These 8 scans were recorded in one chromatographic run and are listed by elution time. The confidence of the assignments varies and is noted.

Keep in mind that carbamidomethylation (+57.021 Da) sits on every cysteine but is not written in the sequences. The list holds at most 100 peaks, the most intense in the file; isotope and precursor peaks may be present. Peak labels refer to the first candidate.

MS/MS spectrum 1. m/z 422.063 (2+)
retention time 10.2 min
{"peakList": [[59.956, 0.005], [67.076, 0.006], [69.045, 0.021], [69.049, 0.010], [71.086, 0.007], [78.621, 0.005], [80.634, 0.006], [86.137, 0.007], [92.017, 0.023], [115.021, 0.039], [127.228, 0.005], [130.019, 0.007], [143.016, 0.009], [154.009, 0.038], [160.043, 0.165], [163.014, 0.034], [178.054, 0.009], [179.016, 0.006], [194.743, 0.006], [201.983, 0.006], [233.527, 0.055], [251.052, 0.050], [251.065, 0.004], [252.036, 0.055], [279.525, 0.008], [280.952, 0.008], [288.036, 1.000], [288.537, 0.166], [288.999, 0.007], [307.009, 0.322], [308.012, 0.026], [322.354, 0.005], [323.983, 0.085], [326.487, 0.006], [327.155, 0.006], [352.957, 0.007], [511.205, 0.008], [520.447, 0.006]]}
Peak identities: nothing assigned
Putative peptide: none found

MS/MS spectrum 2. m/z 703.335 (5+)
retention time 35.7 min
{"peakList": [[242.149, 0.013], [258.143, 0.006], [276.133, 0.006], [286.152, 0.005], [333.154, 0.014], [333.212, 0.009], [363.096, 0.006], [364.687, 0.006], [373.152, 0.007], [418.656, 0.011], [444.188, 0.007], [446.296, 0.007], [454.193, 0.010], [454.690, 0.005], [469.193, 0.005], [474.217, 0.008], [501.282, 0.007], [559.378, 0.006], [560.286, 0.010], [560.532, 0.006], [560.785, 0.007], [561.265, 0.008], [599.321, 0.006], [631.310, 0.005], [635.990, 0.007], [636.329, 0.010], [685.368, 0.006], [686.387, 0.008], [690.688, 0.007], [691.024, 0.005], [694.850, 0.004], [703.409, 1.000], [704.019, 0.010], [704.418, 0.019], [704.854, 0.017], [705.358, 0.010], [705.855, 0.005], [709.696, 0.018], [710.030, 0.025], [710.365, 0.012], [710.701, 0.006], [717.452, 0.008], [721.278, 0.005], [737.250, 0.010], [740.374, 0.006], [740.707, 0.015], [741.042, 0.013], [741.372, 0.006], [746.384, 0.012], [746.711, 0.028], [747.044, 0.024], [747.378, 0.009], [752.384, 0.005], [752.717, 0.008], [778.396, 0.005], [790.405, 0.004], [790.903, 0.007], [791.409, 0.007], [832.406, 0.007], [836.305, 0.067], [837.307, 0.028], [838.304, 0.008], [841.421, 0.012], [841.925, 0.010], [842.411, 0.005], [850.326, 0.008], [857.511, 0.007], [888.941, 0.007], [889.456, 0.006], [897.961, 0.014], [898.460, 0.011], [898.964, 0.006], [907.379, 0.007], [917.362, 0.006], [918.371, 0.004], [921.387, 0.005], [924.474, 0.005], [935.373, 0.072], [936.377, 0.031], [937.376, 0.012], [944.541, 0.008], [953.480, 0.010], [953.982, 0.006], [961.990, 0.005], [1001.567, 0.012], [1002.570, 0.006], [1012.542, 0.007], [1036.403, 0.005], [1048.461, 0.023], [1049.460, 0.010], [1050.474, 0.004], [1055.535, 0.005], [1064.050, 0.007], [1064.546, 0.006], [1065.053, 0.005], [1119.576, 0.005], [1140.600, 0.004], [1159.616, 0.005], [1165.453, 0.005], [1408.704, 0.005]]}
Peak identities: nothing assigned
Putative peptide: no peptide assigned

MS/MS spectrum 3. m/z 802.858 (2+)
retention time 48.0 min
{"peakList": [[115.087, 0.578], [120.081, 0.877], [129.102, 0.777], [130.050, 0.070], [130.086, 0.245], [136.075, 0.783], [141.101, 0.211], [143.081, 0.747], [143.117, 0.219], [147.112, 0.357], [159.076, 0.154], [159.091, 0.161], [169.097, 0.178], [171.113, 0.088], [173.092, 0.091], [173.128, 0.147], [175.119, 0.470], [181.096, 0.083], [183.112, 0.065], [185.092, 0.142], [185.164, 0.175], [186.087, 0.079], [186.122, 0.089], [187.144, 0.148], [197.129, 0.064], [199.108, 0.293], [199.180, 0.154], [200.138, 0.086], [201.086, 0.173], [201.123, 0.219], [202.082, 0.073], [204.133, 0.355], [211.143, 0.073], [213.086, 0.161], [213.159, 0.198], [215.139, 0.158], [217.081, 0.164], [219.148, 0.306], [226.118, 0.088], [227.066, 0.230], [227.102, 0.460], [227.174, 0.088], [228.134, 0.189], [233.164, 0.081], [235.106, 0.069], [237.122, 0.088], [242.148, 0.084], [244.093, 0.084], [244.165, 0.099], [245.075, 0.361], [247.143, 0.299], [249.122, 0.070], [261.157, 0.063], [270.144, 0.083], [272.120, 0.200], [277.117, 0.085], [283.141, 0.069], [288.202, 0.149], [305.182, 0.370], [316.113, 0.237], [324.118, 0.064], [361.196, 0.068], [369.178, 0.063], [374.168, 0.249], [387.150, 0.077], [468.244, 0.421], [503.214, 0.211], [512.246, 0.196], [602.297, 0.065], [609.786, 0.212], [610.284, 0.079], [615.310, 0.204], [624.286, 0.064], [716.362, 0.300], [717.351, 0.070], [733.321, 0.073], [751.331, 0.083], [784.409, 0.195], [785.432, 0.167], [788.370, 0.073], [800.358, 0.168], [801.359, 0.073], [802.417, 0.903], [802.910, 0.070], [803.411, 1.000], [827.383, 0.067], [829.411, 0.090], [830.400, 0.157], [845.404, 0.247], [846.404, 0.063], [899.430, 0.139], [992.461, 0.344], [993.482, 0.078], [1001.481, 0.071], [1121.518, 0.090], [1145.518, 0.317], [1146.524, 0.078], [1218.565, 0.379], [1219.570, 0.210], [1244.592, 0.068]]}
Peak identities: nothing assigned
Putative peptide: none found

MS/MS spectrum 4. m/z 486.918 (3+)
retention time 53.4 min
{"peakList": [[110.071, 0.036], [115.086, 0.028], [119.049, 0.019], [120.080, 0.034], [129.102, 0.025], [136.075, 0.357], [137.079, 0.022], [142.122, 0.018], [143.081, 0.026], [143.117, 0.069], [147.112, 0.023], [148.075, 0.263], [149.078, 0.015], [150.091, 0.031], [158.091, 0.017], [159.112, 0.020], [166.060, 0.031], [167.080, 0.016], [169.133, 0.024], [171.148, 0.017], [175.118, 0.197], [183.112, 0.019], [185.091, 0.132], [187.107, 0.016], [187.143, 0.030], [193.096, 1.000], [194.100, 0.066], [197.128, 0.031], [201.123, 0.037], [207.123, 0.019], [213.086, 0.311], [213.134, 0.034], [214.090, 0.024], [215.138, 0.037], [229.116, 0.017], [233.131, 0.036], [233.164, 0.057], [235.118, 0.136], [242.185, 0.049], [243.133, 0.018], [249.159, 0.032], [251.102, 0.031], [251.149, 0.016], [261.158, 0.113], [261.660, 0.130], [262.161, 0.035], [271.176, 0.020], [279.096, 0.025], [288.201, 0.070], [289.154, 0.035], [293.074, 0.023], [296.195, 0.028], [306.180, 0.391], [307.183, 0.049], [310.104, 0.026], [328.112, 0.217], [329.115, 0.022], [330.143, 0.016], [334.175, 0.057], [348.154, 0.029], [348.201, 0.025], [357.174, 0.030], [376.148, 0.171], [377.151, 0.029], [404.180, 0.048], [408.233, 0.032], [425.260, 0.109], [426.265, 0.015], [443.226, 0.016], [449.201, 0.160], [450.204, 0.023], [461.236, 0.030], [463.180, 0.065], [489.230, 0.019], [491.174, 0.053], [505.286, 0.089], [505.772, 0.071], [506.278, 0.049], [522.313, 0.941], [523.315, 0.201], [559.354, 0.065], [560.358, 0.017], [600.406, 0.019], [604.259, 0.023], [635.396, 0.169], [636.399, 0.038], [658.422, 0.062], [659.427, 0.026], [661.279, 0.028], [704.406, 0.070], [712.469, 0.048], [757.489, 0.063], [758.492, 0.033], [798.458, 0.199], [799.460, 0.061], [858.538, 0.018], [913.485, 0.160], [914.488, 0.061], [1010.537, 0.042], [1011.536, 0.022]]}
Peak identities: nothing assigned
Putative peptide: no confident match

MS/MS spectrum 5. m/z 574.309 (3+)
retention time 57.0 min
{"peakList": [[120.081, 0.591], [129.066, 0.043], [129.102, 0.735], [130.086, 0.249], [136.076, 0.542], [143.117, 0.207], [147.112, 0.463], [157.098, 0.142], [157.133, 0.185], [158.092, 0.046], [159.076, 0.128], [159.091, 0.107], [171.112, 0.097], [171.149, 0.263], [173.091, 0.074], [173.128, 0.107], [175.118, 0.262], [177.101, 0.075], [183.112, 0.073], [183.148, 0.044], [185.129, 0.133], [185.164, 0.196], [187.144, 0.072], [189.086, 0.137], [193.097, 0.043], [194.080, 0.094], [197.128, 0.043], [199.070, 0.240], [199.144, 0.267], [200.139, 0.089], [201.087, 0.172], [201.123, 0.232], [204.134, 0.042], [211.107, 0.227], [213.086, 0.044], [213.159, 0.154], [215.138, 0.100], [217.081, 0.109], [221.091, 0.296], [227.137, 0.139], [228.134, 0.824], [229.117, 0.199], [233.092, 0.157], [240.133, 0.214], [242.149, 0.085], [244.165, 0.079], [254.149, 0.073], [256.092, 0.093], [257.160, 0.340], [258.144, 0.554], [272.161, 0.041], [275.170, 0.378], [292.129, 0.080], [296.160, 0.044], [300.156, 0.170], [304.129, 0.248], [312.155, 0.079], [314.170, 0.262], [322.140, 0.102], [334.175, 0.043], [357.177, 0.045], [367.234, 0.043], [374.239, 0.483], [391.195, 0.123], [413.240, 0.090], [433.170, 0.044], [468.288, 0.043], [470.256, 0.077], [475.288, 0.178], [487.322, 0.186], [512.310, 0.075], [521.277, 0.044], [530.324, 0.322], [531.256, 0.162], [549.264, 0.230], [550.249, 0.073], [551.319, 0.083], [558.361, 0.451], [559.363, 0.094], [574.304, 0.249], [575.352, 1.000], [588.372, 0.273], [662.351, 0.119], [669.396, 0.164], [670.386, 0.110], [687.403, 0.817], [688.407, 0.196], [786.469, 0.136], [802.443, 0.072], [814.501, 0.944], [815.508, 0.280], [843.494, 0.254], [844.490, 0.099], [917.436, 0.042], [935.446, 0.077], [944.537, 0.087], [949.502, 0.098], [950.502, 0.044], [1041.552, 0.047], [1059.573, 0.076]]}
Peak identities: nothing assigned
Putative peptide: unidentified

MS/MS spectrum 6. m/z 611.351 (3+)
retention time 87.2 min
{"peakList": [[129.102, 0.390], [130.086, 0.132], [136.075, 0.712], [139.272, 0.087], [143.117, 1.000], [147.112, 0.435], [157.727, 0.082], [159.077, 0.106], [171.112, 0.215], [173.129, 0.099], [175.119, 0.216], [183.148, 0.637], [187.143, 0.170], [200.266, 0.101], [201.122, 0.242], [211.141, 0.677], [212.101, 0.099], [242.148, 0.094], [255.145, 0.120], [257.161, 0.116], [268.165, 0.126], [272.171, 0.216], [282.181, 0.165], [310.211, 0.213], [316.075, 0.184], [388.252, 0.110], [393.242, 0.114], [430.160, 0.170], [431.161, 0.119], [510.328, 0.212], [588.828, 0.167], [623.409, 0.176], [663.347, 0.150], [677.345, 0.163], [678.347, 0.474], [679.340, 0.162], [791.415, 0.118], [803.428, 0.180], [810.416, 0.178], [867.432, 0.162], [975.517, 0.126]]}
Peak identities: 147.112 (y1 +K) | 388.252 (y3 +LQ) | 663.347 (y5 +QM(ox)) | 810.416 (y6 +F) | 867.432 (y7 +G) | 171.112 (b2 +AV) | 268.165 (b3 +P) | 129.102 (y1-H2O) | 130.086 (y1-NH3) | 257.161 (y2-H2O) | 975.517 (y9-CH4SO) | 143.117 (a2) | 310.211 (internal VPI) | 510.328 (internal PIVSL) | 623.409 (internal PIVSLL)
Putative peptide: AVPIVSLLATGFQM(ox)LQK (prob. 90%)
Monoisotopic mass: 1831.0277 Da

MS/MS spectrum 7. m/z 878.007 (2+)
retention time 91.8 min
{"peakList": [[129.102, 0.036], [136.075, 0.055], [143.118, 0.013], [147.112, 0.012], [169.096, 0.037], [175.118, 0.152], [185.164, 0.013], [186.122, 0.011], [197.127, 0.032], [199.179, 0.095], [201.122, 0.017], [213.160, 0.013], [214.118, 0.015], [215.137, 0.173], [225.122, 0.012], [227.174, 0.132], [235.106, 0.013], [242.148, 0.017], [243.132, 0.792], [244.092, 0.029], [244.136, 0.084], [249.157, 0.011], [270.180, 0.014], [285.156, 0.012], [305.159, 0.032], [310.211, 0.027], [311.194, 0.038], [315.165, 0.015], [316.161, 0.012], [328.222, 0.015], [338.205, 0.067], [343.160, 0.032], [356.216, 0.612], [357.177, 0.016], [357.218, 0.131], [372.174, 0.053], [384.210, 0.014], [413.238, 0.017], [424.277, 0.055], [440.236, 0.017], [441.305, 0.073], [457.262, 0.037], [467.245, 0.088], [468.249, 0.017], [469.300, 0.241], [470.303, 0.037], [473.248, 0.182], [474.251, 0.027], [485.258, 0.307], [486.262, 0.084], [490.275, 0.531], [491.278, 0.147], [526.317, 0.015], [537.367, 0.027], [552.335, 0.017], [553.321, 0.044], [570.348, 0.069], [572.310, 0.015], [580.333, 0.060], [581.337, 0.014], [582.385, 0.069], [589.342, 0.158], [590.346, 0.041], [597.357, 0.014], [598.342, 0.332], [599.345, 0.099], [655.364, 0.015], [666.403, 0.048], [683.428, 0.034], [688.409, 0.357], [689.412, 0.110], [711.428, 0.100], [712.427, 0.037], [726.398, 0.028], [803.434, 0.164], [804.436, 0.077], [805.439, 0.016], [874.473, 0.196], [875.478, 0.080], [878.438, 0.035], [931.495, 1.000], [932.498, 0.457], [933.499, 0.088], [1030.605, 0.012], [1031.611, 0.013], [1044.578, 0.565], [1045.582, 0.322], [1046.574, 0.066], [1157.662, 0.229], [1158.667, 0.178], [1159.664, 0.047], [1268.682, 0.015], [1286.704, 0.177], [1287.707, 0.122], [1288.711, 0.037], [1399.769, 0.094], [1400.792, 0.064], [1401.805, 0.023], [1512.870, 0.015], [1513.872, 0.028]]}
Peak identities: nothing assigned
Putative peptide: unknown

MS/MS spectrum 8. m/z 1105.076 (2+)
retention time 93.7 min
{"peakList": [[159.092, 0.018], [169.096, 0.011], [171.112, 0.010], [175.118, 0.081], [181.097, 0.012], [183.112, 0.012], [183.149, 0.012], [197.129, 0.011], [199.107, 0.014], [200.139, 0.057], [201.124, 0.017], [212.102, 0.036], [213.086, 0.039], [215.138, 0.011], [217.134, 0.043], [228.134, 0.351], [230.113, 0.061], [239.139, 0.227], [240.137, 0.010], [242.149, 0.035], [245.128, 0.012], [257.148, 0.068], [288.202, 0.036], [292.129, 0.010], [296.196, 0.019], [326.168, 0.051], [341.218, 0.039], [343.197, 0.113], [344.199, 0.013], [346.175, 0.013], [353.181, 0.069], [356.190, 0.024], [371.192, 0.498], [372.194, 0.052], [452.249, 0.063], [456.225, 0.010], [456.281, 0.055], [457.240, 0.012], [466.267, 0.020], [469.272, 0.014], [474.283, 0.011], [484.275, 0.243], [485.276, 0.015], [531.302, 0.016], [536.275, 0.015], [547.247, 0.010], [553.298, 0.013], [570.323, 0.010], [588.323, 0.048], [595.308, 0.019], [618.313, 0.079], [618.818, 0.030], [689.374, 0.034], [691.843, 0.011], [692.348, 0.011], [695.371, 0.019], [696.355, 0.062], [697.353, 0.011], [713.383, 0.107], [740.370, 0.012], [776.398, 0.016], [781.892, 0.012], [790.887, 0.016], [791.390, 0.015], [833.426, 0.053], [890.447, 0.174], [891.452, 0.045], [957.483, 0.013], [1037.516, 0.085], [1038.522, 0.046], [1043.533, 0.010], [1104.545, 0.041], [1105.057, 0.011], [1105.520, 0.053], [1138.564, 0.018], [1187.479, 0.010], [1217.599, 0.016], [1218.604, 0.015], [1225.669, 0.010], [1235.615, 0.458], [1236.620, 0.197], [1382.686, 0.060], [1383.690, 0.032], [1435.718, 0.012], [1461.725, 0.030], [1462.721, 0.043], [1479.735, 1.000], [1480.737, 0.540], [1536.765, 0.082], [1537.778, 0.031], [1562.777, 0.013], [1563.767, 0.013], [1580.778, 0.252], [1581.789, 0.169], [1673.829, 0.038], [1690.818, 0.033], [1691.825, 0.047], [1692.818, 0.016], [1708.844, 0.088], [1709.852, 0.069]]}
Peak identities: nothing assigned
Putative peptide: none found

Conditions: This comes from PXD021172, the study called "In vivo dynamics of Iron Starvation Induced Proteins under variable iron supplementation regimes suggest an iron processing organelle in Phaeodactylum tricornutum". The material is from Phaeodactylum tricornutum. Experimental condition: material: cells. enzyme=trypsin. Instrument used: Q Exactive Plus.